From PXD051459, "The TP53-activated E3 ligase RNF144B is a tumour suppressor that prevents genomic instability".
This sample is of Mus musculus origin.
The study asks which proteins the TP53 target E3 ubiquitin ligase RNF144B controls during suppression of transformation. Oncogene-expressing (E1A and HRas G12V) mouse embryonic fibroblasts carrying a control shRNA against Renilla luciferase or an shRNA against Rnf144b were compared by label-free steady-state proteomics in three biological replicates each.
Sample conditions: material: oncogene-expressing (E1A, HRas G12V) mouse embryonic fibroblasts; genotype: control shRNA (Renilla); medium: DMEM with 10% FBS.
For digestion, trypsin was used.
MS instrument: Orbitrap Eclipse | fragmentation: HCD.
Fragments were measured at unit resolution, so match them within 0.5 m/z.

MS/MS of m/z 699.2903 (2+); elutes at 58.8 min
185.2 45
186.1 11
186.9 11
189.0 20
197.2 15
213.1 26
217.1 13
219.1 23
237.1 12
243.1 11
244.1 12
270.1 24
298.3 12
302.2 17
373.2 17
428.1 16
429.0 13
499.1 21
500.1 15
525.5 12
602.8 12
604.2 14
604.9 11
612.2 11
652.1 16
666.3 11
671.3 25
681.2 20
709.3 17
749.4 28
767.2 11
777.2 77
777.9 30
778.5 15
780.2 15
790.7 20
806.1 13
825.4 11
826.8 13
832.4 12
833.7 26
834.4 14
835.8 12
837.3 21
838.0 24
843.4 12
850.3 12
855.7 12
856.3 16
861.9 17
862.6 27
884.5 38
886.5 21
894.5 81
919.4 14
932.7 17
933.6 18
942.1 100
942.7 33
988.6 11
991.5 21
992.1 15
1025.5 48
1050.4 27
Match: DTASGPSTDSMELS
Reliability: good, 90%
Alternative assignments: n/a
PTMs: none
Bonds covered: 6 of 13
Order not shown by the fragments: D1-T2, A3-T8, L13-S14
Fragment assignments: [(219.1, "y2"), (681.2, "y6"), (217.1, "b2"), (832.4, "b9"), (919.4, "b10"), (1050.4, "b11"), (270.1, "b3-H2O"), (189.0, "a2")]